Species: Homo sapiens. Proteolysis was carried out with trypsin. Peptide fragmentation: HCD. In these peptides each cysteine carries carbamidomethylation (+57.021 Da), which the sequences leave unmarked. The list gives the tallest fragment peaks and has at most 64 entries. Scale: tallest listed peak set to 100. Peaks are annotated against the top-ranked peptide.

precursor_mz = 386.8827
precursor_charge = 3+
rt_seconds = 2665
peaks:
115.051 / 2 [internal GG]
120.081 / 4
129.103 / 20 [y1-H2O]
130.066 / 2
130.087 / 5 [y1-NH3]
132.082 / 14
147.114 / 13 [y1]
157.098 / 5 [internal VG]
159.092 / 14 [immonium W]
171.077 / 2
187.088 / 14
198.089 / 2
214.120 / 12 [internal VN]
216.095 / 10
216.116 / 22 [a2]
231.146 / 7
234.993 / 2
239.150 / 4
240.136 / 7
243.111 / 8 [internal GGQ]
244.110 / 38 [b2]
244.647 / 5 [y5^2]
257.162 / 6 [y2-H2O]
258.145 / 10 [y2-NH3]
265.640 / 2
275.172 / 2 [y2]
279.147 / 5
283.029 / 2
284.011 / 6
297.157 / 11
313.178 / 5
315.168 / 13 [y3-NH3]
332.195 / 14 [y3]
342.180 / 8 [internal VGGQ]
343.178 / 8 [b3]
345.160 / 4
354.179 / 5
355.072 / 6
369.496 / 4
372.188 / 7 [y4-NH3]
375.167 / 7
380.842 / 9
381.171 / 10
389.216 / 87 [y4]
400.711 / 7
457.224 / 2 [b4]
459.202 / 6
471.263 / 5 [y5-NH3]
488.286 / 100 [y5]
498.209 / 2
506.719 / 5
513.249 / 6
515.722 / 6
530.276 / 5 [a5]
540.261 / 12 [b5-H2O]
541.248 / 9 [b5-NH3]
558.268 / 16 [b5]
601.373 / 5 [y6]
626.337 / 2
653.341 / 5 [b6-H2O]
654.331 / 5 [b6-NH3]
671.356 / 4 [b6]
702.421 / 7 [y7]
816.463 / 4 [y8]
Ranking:
1) GWVNTLVGGQK 99%
Theoretical neutral mass: 1157.6193 Da
Intensity explained: 73%
Backbone bonds with an ion: 9 of 10
Order taken from the database: G1-W2